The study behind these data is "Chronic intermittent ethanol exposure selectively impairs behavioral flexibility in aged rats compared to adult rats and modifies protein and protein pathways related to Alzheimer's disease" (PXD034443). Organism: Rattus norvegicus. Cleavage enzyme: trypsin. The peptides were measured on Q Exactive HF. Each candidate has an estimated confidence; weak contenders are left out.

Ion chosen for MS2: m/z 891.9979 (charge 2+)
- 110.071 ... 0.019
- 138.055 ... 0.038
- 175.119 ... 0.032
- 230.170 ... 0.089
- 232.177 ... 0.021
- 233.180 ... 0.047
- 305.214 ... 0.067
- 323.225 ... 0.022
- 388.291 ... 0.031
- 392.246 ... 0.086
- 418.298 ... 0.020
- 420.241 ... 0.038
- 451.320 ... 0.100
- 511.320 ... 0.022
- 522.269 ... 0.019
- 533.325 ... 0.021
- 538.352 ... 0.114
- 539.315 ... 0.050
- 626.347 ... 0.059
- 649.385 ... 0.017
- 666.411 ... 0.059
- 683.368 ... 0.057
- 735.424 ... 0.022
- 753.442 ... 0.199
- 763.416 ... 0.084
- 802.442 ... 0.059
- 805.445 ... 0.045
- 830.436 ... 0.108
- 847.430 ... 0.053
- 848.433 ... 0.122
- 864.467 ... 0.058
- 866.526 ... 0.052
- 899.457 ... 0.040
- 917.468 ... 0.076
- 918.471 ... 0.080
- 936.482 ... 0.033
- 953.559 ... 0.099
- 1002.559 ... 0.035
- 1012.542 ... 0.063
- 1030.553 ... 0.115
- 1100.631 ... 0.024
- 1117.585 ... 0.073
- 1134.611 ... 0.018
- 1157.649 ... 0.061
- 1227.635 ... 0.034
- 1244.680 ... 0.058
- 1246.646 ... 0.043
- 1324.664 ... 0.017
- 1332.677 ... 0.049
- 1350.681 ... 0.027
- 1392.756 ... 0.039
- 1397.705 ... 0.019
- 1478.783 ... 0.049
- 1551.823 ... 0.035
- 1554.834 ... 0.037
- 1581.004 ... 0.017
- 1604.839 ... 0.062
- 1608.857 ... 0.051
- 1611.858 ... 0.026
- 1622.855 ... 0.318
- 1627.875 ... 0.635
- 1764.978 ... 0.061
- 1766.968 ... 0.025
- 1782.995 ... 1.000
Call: (+304.21)-SFSGFSISQSK(+304.21)
How sure: confident, 99%
PTMs: a TMTpro tag on the N-terminus and a TMTpro tag on K11
Elemental formula: C68[13C]14H129N15[15N]4O24
Calculated mass: 1781.9809 Da
Share of listed intensity explained: 55%
Protein: Potassium voltage-gated channel subfamily KQT member 2 (Kcnq2, O88943)
Protein positions: 781-791
Precursor neutral mass: 1781.981 Da
Peaks accounted for:
1783.00: precursor
753.44: y4
1030.55: b7
538.35: y2
830.44: b5
451.32: y1
953.56: y6
392.25: b1
918.47: b6 M+1
917.47: b6
1117.59: b8
305.21: cleaved tag
1012.54: b7-H2O
1157.65: y8
802.44: a5
666.41: y3
626.35: b3
1244.68: y9
683.37: b4
866.53: y5
539.32: b2
1332.68: b10
899.46: b6-H2O
1002.56: a7
1227.64: b9-H2O
1100.63: y7
511.32: a2
649.39: y3-NH3